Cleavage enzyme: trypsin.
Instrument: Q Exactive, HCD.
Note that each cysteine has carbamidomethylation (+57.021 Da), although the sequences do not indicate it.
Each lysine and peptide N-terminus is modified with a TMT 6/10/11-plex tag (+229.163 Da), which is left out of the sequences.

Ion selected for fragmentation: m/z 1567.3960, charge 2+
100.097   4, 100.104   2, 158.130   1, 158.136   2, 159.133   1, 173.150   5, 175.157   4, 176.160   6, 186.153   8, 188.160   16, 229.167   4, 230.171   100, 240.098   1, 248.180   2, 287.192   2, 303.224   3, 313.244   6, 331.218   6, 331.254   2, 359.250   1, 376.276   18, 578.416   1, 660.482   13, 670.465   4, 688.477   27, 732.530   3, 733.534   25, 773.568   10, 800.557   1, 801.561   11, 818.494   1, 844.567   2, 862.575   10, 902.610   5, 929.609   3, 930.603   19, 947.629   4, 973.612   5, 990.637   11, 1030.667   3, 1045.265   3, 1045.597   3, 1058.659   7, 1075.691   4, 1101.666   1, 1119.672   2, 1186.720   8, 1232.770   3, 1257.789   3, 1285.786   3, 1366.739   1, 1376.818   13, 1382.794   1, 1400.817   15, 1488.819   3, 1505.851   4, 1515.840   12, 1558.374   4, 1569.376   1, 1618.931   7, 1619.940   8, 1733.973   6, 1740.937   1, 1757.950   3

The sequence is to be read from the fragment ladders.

Precursor at m/z 1567.3960 and 2+, hence neutral mass 3132.777 Da.

y ladder from the C-terminus, baseline water + proton = 19.018:
y1 376.276: +357.258 = K(+229.16)
y2 733.534: +357.258 = K(+229.16)
y3 862.575: +129.041 = E
y4 990.637: +128.062 = Q
y5 1119.672: +129.035 = E
y6 1232.770: +113.098 = L/I
y8 1376.818: +144.048 = tentatively G + S, order unknown
y9 1505.851: +129.033 = E
y10 1618.931: +113.080 = L/I
y11 1733.973: +115.042 = D
Beyond the last y ion, up to the whole peptide (MH+): 1399.81 = unidentified residues

b-ion series, N-terminus onward, starting at 1.007 (a proton):
b1 331.218: +330.211 = T with the terminal +229.16
b2 688.477: +357.259 = K(+229.16)
b3 801.561: +113.084 = L/I
b4 930.603: +129.042 = E
b5 1058.659: +128.056 = Q
b6 1186.720: +128.061 = Q
b7 1285.786: +99.066 = V
b8 1400.817: +115.031 = D
b9 1515.840: +115.023 = D

Together the steps give TKLEQQVDDLE(144.048 Da)LEQEKK, with each open stretch written as its mass. L is written for L/I.

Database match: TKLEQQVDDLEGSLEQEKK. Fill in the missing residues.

The gap of 144.048 is GS, calculated 144.053.
The peptide's calculated mass is 3132.769 Da.

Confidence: almost certain
Peak assignments: 376.276 = y_1; 733.534 = y_2; 862.575 = y_3; 990.637 = y_4; 1119.672 = y_5; 1232.770 = y_6; 1376.818 = y_8; 1505.851 = y_9; 1618.931 = y_10; 1733.973 = y_11; 331.218 = b_1; 688.477 = b_2; 801.561 = b_3; 930.603 = b_4; 1058.659 = b_5; 1186.720 = b_6; 1285.786 = b_7; 1400.817 = b_8; 1515.840 = b_9; 359.250 = y_1-NH3; 844.567 = y_3-H2O; 973.612 = y_4-NH3; 1101.666 = y_5-H2O; 1488.819 = y_9-NH3; 670.465 = b_2-H2O; 1382.794 = b_8-H2O; 1740.937 = b_11-NH3; 303.224 = a_1; 660.482 = a_2; 773.568 = a_3; 902.610 = a_4; 1030.667 = a_5; 1257.789 = a_7; 1558.374 = parent-H2O++; 230.171 = cleaved tag; 1619.940 = y_10 isotope